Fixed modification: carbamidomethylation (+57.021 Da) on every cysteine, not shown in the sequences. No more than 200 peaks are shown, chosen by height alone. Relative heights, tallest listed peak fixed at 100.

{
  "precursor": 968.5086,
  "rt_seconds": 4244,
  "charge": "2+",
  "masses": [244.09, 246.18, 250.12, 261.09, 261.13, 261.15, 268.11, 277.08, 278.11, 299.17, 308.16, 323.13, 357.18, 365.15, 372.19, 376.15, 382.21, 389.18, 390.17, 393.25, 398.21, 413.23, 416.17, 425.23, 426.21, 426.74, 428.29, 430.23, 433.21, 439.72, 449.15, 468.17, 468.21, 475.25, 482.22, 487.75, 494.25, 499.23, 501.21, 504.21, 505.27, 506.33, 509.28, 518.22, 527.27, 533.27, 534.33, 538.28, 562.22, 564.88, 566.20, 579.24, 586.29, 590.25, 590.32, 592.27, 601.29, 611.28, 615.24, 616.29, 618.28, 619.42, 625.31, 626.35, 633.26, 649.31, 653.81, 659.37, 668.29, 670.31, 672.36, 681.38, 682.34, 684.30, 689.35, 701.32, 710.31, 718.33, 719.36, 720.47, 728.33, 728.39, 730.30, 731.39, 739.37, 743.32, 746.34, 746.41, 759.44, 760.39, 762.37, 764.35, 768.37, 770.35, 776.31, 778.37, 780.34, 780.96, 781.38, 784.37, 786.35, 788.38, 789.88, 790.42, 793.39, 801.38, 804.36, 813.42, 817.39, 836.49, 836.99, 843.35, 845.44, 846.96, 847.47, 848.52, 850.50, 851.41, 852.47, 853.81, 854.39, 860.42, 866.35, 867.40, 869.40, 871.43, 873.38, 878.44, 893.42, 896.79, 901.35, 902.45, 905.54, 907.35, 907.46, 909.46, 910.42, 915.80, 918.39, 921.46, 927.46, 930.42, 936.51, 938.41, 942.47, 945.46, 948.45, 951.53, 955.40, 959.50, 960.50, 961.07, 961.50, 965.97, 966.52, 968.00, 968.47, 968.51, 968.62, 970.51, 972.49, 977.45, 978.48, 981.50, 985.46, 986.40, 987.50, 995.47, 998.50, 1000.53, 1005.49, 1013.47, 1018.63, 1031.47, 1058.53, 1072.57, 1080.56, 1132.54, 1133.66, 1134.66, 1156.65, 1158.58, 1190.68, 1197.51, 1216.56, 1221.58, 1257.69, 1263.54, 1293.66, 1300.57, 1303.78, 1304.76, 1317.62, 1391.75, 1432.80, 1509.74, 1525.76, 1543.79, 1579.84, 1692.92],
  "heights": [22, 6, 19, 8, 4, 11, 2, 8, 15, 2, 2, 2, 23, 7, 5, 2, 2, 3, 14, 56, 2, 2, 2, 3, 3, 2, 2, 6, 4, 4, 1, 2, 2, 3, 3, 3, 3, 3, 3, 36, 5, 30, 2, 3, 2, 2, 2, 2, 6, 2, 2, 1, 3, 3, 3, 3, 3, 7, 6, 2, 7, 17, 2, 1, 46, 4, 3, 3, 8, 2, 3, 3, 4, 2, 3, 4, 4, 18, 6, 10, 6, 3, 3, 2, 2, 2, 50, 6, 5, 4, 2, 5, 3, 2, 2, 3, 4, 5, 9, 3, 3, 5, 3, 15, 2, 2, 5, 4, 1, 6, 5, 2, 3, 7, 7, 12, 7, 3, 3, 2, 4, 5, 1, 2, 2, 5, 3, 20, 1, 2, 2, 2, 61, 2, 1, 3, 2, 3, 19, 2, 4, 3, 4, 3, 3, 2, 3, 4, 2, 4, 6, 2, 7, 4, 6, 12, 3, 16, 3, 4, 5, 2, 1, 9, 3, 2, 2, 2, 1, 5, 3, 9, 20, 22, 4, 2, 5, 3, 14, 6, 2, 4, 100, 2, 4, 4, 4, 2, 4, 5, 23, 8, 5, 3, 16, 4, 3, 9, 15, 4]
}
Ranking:
1. DQIM(+15.99)ELGDIGQTIIFVK, 0.99
Modified residues: oxidation on M4
Formula: C86H142N20O28S
Theoretical neutral mass: 1935.0023 Da
Bond coverage: 14 of 16
Order taken from the database: D1-Q2, V16-K17
Assignments: 246.18 -> y2 +VK | 393.25 -> y3 +F | 506.33 -> y4 +I | 619.42 -> y5 +I | 720.47 -> y6 +T | 848.52 -> y7 +Q | 905.54 -> y8 +G | 1018.63 -> y9 +I | 1133.66 -> y10 +D | 1190.68 -> y11 +G | 1303.78 -> y12 +L | 1432.80 -> y13 +E | 1579.84 -> y14 +M(+15.99) | 790.42 -> y14(2+) | 1692.92 -> y15 +I | 846.96 -> y15(2+) | 244.09 -> b2 +DQ | 357.18 -> b3 +I | 504.21 -> b4 +M(+15.99) | 633.26 -> b5 +E | 746.34 -> b6 +L | 918.39 -> b8 +GD | 1031.47 -> b9 +I | 1216.56 -> b11 +GQ | 615.24 -> b5-18 | 682.34 -> b6-64 | 728.33 -> b6-18 | 739.37 -> b7-64 | 786.35 -> b7-17 | 854.39 -> b8-64 | 901.35 -> b8-17 | 1013.47 -> b9-18 | 1300.57 -> b12-17 | 1525.76 -> b14-18 | 936.51 -> precursor-64(2+) | 959.50 -> precursor-18(2+) | 968.51 -> precursor(2+) | 261.13 -> int(IM(+15.99)) | 299.17 -> int(IGQ) | 389.18 -> int(QIM(+15.99)) | 390.17 -> int(IM(+15.99)E) | 847.47 -> y15(2+) iso1 | 1134.66 -> y10 iso1

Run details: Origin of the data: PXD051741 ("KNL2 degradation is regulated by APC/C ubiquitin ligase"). Taxon: Arabidopsis thaliana. Enzymatic digestion was performed using trypsin. Spectrometer: maXis.